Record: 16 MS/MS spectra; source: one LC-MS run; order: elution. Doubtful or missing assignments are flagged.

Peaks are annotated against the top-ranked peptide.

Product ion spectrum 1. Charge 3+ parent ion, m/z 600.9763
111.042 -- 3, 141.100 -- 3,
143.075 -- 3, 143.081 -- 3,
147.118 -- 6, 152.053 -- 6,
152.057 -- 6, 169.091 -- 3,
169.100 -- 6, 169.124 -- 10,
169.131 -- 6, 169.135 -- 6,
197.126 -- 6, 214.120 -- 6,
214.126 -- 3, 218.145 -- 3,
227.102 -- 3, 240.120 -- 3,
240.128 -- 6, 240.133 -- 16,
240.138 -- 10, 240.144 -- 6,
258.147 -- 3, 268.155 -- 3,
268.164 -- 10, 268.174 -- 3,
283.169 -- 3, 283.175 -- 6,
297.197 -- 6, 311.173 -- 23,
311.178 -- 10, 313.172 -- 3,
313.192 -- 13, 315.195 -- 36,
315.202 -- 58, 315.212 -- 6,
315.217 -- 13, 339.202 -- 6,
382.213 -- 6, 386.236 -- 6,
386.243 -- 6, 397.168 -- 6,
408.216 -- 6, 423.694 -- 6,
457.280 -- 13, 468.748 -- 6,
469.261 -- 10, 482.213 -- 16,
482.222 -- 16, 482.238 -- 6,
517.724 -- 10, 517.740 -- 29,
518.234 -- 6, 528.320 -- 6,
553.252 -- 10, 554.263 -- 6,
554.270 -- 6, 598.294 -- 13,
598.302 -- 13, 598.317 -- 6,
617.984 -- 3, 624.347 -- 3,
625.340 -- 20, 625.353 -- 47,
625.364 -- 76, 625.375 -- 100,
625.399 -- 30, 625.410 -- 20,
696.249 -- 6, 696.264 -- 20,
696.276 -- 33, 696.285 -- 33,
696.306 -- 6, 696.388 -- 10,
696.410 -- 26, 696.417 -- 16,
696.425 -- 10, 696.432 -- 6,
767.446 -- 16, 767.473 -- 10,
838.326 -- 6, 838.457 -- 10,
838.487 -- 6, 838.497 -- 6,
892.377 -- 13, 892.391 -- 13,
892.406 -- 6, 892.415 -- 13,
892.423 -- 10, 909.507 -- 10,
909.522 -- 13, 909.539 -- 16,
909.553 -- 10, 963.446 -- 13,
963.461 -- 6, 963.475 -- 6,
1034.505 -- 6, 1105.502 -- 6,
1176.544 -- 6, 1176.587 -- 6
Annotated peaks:
y3 +PAK: 315.202
y4 +A: 386.243
y5 +A: 457.280
y6 +A: 528.320
y7 +P: 625.364
y7^2+: 313.192
y8 +A: 696.410
y9 +A: 767.446
y10 +A: 838.487
y11 +A: 909.522
b2 +GR: 214.126
b6: 696.276
b7^2+ +P: 397.168
b8 +V: 892.391
b9 +A: 963.446
b9^2+: 482.222
b10^2+ +A: 517.740
b11 +A: 1105.502
b11^2+: 553.252
b12 +A: 1176.544
y3-H2O: 297.197
b5-H3PO4: 469.261
b6-H3PO4: 598.294
b10-H3PO4^2+: 468.748
internal AAA: 214.120
internal AAP: 240.138
internal AAAP: 311.173
Top candidate: GRTT[Phospho]AEPVAAAAPAAAPAK
How sure: 55%
Next best: GRT[Phospho]TAEPVAAAAPAAAPAK, probability 45%
The doubt is over which residue is modified.

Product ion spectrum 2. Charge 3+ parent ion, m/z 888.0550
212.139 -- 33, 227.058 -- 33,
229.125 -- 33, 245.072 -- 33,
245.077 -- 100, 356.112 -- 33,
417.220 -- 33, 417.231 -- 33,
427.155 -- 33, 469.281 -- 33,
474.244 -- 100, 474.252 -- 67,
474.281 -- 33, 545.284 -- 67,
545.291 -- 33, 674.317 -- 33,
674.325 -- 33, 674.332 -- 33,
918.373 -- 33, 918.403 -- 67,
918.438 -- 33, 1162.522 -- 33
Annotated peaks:
y4: 417.220
y5 +G: 474.244
y6 +A: 545.284
y7 +E: 674.325
y9 +DE: 918.403
b6: 469.281
Top candidate: LGAGAVLEGDDEDEEDEDEEAGGNAR
How sure: 60%
Next best: another sequence or form, probability 40%

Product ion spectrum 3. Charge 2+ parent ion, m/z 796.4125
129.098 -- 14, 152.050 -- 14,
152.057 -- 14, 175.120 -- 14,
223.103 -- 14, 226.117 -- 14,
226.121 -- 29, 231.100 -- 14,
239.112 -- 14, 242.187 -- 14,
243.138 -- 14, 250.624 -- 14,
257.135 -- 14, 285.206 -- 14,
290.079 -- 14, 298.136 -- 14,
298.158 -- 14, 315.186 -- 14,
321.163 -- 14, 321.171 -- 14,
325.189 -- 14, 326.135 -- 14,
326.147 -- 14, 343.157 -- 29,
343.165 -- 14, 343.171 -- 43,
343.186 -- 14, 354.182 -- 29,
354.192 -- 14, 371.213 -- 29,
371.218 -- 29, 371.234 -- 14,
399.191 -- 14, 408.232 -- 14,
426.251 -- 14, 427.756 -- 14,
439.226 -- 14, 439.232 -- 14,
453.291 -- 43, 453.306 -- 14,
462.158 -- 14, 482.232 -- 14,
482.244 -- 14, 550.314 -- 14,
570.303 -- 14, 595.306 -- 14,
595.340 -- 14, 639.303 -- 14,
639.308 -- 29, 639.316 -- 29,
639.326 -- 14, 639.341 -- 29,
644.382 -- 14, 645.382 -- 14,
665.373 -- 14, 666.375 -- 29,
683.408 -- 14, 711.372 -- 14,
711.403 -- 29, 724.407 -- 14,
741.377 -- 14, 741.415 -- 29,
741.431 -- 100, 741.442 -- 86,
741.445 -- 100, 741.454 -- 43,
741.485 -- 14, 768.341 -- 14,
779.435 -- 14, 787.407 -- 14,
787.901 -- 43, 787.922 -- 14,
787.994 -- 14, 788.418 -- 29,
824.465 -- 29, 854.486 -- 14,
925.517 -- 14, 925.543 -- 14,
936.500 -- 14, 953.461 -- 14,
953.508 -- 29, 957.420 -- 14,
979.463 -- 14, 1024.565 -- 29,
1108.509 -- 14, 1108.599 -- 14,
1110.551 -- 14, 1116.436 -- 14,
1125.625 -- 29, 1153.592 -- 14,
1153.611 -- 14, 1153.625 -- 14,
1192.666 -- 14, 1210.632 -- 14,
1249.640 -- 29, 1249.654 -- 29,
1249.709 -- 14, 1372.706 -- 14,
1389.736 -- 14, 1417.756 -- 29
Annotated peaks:
y1 +R: 175.120
y3 +TY: 439.232
y5 +AE: 639.308
y6 +E: 768.341
y11: 1249.640
b3 +RGE: 343.171
b7: 711.372
b8 +I: 824.465
b9 +E: 953.508
b11 +AE: 1153.592
b3-NH3: 326.147
precursor-H2O^2+: 787.407
precursor-NH3^2+: 787.901
Top candidate: RGEGPTLIEAETYR
How sure: 90%
Calculated monoisotopic mass: 1590.8002 Da
Error: +6.4 ppm

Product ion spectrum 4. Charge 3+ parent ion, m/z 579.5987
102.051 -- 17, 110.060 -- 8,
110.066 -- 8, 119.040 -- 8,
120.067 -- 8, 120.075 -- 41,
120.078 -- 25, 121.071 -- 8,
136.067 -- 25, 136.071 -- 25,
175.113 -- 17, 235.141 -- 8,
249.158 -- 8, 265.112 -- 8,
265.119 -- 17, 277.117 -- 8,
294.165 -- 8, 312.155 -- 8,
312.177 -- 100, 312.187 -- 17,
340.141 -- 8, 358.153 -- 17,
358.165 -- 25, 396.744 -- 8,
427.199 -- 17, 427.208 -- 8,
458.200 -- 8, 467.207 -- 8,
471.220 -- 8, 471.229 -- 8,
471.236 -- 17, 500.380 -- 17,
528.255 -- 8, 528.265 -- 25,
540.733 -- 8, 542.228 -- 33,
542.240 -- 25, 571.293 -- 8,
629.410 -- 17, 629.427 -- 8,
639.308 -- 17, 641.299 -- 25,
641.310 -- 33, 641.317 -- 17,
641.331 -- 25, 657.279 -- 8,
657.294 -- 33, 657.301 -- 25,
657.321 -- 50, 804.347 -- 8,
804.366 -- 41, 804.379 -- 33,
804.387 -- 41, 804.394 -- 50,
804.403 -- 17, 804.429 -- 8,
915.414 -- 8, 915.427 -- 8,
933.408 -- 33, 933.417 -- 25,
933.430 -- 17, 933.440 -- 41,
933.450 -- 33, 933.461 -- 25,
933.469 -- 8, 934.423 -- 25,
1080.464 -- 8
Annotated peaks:
y2 +HR: 312.177
y3 +D: 427.208
y4 +D: 542.228
y5 +V: 641.299
y8 +FEY: 1080.464
y8^2+: 540.733
b3 +HGY: 358.153
b4 +I: 471.236
b5 +G: 528.255
b6 +E: 657.301
b7 +F: 804.366
b8 +E: 933.408
b8^2+: 467.207
y2-H2O: 294.165
y5-H2O^2+: 312.155
b3-H2O: 340.141
b8-H2O: 915.414
b8-H2O^2+: 458.200
immonium F: 120.078
Top candidate: HGYIGEFEYVDDHR
How sure: 99%
Calculated monoisotopic mass: 1735.7590 Da
Error: +8.8 ppm

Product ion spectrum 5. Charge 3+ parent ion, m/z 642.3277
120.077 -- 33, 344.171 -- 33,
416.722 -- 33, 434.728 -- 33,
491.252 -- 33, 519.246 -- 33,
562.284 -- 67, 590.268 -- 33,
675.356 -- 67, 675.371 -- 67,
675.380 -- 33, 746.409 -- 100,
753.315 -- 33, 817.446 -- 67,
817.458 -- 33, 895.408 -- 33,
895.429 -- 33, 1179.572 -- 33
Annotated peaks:
y5: 491.252
y6 +A: 562.284
y7 +L: 675.371
y8 +A: 746.409
y9 +A: 817.446
b7: 753.315
b9 +AA: 895.408
b11^2+ +AA: 519.246
b13^2+ +AA: 590.268
b10-H3PO4^2+: 434.728
Top candidate: KTS[Phospho]PSATAAAAAAALASGEAK
How sure: 50%
Next best: KTSPS[Phospho]ATAAAAAAALASGEAK, probability 20%; KT[Phospho]SPSATAAAAAAALASGEAK, probability 10%; KTSPSAT[Phospho]AAAAAAALASGEAK, probability 5%
The doubt is over which residue is modified.

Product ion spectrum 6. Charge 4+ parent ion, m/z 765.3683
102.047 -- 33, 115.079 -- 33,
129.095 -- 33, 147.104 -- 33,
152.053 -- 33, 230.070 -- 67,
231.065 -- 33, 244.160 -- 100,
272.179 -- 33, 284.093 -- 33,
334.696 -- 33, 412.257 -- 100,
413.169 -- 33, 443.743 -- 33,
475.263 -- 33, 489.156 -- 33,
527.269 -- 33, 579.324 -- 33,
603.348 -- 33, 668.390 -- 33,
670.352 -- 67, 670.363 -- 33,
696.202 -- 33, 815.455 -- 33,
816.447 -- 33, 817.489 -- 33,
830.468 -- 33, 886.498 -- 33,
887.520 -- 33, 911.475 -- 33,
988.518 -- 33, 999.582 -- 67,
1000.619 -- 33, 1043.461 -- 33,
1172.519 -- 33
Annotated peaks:
y4: 412.257
y6 +EE: 670.352
y9 +DEE: 1043.461
y10 +E: 1172.519
b8: 668.390
b8^2+: 334.696
b9 +F: 815.455
b10 +A: 886.498
b10^2+: 443.743
b11 +L: 999.582
b7-H2O: 579.324
internal DDEE: 489.156
Top candidate: AAKPAASAFALLGEDGGDDEEDEEEEPAPK
How sure: 60%
Next best: another sequence or form, probability 40%

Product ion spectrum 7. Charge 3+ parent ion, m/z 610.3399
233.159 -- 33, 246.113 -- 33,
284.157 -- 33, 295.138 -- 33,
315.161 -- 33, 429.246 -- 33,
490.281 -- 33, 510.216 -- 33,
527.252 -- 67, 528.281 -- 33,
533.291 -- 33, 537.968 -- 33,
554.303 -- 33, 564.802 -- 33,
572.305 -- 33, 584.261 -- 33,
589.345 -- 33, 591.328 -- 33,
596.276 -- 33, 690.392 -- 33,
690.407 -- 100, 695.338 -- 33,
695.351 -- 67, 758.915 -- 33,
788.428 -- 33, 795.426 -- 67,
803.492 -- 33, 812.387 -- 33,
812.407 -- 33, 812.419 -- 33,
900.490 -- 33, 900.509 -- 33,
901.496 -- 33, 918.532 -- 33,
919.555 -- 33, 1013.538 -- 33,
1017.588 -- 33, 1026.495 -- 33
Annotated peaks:
y4: 490.281
y5 +V: 589.345
y6 +T: 690.407
y7 +L: 803.492
y8 +D: 918.532
y9 +V: 1017.588
b5: 527.252
b8 +VSV: 812.419
b10 +VD: 1026.495
y8-H2O: 900.509
y8-NH3: 901.496
b5-NH3: 510.216
b7-H2O: 695.338
Top candidate: VPTNDVSVVDLTVTLEK
How sure: 90%
Calculated monoisotopic mass: 1827.9830 Da
Error: +8.1 ppm

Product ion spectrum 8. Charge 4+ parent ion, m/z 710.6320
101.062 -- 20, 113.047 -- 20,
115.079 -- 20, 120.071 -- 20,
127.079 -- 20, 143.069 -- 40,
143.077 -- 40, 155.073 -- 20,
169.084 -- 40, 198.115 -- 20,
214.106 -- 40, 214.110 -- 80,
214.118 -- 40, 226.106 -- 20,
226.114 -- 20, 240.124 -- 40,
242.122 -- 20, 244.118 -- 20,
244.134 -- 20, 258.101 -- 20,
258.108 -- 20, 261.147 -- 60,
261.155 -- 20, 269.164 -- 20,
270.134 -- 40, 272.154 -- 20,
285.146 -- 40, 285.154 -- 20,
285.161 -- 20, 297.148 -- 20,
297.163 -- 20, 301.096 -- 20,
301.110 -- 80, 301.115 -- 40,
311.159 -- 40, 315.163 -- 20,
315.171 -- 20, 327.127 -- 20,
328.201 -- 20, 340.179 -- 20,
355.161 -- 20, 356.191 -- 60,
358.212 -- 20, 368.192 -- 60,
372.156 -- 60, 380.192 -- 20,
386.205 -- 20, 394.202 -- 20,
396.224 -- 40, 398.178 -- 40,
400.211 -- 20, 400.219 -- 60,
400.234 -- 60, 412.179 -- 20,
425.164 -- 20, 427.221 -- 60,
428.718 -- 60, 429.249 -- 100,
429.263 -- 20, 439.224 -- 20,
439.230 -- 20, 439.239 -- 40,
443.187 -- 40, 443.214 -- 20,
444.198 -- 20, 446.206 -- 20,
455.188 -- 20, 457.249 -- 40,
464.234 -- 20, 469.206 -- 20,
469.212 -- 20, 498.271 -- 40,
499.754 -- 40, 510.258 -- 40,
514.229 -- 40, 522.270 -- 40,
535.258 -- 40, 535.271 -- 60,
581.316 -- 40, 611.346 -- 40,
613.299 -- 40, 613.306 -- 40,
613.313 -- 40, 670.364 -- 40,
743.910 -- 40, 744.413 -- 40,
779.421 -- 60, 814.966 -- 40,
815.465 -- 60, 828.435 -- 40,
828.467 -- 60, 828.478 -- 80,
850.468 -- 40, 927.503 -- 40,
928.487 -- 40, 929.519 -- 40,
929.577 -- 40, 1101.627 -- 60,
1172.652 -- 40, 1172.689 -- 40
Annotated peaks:
y2 +NK: 261.155
y4 +PA: 429.249
y8: 828.467
y9 +T: 929.519
y12 +ATA: 1172.652
y16^2+: 743.910
y17^2+ +A: 779.421
y19^2+ +AA: 850.468
b4: 301.115
b5 +A: 372.156
b6 +A: 443.187
b7 +A: 514.229
b8 +V: 613.299
y2-NH3: 244.134
y3-NH3: 315.163
y16^2+ isotope: 744.413
Top candidate: GGADAAAVTAAAAAAAAAAATAATATPSSKPANK
How sure: 90%
Calculated monoisotopic mass: 2838.4472 Da
Error: +18.2 ppm

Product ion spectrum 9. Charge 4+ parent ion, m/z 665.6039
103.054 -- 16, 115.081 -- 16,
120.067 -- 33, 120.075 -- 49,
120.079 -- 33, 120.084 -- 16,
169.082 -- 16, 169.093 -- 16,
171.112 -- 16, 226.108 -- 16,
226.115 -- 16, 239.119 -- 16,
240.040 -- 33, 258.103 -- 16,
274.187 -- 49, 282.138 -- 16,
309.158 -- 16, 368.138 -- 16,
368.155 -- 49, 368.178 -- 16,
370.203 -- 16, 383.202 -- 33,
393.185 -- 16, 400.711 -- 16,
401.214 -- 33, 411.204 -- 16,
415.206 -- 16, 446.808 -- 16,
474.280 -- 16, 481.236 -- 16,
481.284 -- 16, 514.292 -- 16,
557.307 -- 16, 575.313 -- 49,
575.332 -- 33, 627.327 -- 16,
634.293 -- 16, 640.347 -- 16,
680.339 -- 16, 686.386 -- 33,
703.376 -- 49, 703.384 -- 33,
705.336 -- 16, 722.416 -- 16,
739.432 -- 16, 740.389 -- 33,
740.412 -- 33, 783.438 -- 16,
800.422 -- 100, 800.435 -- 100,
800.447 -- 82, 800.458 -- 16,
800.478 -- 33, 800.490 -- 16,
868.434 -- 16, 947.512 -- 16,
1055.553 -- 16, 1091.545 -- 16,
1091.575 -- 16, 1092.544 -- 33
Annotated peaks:
y2 +VR: 274.187
y5 +TAE: 575.313
y6 +Q: 703.376
y7 +P: 800.422
y7^2+: 400.711
y8 +F: 947.512
y10 +GS: 1091.545
b2 +EQ: 258.103
b6: 740.389
b9 +PAF: 1055.553
y5-H2O: 557.307
b3-H2O: 368.155
b4-H2O: 481.236
immonium F: 120.079
Top candidate: EQQLQLPAFPTTTIGSFPQTAEVR
How sure: 90%
Calculated monoisotopic mass: 2658.3653 Da
Error: +7.9 ppm

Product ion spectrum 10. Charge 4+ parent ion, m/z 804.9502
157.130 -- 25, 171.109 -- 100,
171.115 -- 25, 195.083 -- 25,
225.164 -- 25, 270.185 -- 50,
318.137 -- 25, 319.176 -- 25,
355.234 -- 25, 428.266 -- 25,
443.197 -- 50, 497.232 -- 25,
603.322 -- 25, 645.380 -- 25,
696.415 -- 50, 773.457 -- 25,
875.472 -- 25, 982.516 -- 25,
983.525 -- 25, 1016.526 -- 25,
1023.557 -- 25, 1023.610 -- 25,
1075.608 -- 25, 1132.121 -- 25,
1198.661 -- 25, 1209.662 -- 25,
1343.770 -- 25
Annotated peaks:
y3 +GSR: 319.176
y6 +NLV: 645.380
y7 +K: 773.457
y9 +SY: 1023.557
y11 +SV: 1209.662
y17^2+: 982.516
y20^2+ +LSV: 1132.121
b2 +VA: 171.115
b3 +V: 270.185
internal AVLA: 355.234
Top candidate: VAVLANEQELSVEERNLLSVSYKNLVGSR
How sure: 90%
Calculated monoisotopic mass: 3215.7150 Da
Error: +17.6 ppm

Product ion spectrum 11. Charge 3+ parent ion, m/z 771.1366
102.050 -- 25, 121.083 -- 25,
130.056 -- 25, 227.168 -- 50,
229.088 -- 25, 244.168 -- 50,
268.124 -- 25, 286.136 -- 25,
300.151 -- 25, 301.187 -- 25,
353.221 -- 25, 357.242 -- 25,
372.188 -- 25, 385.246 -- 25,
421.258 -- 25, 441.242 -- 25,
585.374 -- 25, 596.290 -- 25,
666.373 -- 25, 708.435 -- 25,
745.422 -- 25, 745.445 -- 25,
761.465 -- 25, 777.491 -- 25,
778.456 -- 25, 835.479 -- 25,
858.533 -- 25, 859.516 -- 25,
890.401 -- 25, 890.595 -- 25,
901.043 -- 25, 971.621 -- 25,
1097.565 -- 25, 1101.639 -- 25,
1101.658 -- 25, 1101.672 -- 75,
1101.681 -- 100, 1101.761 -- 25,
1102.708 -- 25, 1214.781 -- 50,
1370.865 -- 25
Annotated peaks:
y2 +PK: 244.168
y7: 777.491
y8 +I: 890.595
y10 +PN: 1101.681
y11 +L: 1214.781
y13 +GV: 1370.865
b7-H2O: 708.435
internal VTIA: 385.246
internal IHAV: 421.258
Top candidate: LLGEVTIASGGVLPNIHAVLLPK
How sure: 90%
Calculated monoisotopic mass: 2310.3675 Da
Error: +8.8 ppm

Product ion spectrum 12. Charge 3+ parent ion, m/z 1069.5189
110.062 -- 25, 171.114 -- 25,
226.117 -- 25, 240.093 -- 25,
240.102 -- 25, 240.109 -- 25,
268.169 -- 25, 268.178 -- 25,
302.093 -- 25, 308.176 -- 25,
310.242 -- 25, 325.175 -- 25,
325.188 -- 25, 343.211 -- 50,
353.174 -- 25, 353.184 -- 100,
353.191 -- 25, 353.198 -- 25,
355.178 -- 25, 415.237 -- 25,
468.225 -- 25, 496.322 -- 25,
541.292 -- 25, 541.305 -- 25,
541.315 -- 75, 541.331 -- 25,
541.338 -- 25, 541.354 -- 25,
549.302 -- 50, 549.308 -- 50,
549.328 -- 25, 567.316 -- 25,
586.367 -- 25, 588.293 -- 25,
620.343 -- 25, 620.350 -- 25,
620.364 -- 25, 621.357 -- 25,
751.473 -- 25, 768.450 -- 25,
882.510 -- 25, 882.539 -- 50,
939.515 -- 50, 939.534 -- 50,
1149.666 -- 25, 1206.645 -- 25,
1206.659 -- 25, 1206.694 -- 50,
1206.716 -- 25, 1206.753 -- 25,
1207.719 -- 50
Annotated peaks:
y3 +PAR: 343.211
y5 +PT: 541.305
y8 +GGL: 768.450
y11 +GGG: 939.515
y13 +PI: 1149.666
y14 +G: 1206.659
b2 +[Gln->pyro-Glu]-QQ: 240.102
b3 +I: 353.184
b5 +LT: 567.316
b5-H2O: 549.302
b6-H2O: 620.343
a3: 325.188
internal PIG: 268.169
Top candidate: [Gln->pyro-Glu]-QQILTALEEDS[Phospho]DDDGPPIGPIGGGGGLPTPAR
How sure: 70%
Next best: [Gln->pyro-Glu]-QQILT[Phospho]ALEEDSDDDGPPIGPIGGGGGLPTPAR, probability 15%
The doubt is over which residue is modified.

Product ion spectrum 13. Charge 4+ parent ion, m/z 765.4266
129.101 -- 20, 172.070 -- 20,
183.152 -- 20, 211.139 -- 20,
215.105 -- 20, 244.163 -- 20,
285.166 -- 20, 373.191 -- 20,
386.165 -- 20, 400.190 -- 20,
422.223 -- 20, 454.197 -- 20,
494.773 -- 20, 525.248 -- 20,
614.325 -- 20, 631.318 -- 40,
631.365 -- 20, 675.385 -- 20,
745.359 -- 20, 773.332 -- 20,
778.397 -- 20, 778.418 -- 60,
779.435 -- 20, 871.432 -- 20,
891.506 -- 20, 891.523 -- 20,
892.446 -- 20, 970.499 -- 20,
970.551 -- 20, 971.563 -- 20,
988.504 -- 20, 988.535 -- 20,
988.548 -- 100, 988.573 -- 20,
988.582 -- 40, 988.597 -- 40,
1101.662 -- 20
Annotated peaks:
y2 +PK: 244.163
y7: 778.418
y8 +L: 891.506
y9 +P: 988.548
y9^2+: 494.773
y10 +L: 1101.662
b2 +NG: 172.070
b4 +LD: 400.190
b9: 871.432
b10 +V: 970.499
y6-NH3: 614.325
y9-H2O: 970.551
y9-H2O isotope: 971.563
Top candidate: NGLDVASVDVPVVGGHAGVTILPLFSQATPK
How sure: 90%
Calculated monoisotopic mass: 3057.6499 Da
Error: +9.0 ppm

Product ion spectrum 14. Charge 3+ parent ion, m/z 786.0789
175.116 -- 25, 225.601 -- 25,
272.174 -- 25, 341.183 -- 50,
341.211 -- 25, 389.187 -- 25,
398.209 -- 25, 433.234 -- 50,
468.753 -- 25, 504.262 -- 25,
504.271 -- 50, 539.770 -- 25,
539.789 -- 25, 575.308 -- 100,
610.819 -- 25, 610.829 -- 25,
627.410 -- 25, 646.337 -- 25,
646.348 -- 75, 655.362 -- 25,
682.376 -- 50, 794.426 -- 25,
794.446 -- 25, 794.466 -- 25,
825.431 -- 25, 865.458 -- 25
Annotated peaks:
y1 +R: 175.116
y2 +P: 272.174
b10: 794.426
b11 +A: 865.458
y4-H3PO4: 398.209
y7-H3PO4: 655.362
Top candidate: VPANAGAAAAAAAAAAAAAAVSAVGS[Phospho]PR
How sure: 55%
Next best: VPANAGAAAAAAAAAAAAAAVS[Phospho]AVGSPR, probability 5%; another sequence or form, probability 40%
The doubt is over which residue is modified.

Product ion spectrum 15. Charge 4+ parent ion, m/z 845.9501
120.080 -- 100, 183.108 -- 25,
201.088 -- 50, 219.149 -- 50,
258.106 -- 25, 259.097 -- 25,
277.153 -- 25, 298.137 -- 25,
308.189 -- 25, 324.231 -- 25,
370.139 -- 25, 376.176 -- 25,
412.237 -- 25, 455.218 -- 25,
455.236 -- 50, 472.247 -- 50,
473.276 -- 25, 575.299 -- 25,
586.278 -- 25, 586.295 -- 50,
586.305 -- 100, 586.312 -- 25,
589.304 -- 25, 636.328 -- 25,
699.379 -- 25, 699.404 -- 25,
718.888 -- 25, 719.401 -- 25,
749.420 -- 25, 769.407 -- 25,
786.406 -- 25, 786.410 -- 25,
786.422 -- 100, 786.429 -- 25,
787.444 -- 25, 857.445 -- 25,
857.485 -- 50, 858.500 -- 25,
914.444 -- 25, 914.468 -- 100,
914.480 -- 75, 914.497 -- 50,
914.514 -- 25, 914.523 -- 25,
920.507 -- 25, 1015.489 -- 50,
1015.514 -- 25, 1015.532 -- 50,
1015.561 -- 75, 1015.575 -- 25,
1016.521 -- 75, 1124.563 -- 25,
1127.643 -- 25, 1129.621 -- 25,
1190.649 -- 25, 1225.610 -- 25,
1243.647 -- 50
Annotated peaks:
y4: 472.247
y5 +N: 586.295
y6 +I: 699.379
y7 +S: 786.410
y8 +A: 857.445
y9 +G: 914.468
y12 +DIT: 1243.647
b10: 1015.514
b15^2+: 718.888
y4-NH3: 455.218
y12-H2O: 1225.610
b8-H2O: 769.407
a2: 219.149
internal PAE: 298.137
immonium F: 120.080
Top candidate: VFNGSGKPIDGGPPILAEQFLDITGASINPAER
How sure: 90%
Calculated monoisotopic mass: 3379.7412 Da
Error: +8.9 ppm

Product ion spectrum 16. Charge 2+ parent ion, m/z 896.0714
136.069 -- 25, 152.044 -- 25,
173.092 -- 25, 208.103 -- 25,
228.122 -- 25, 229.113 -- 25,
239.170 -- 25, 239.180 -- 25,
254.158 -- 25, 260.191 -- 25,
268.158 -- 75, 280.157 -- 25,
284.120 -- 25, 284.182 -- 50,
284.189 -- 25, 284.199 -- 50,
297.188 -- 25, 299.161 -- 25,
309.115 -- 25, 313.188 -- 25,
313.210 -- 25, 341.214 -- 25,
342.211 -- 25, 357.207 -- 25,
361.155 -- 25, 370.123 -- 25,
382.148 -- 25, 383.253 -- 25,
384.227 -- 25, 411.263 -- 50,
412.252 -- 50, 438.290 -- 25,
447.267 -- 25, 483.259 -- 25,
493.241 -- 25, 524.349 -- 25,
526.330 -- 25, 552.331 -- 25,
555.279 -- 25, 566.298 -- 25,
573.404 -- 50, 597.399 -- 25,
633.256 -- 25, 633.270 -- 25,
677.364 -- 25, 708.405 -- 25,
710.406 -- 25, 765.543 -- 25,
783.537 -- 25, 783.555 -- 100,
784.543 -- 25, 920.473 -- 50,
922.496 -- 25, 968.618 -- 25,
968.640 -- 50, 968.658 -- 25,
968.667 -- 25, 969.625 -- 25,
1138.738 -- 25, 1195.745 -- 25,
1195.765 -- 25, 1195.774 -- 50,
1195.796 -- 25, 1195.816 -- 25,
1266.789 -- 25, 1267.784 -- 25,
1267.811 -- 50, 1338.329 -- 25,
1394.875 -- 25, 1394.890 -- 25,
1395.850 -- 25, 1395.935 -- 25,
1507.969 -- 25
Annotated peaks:
y5: 573.404
y7 +PL: 783.537
y9 +GQ: 968.618
y11 +GI: 1138.738
y12 +G: 1195.745
y13 +A: 1266.789
b3 +VAL: 284.199
y7 isotope: 784.543
y13 isotope: 1267.784
Top candidate: VALLGAAGGIGQPLSLLLK
How sure: 90%
Calculated monoisotopic mass: 1790.1030 Da
Error: +14.1 ppm

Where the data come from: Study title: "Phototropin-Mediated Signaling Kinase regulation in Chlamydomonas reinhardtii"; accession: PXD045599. Organism(s): Chlamydomonas reinhardtii. The proteins were cleaved with trypsin. Tandem mass spectra were obtained on TripleTOF 5600.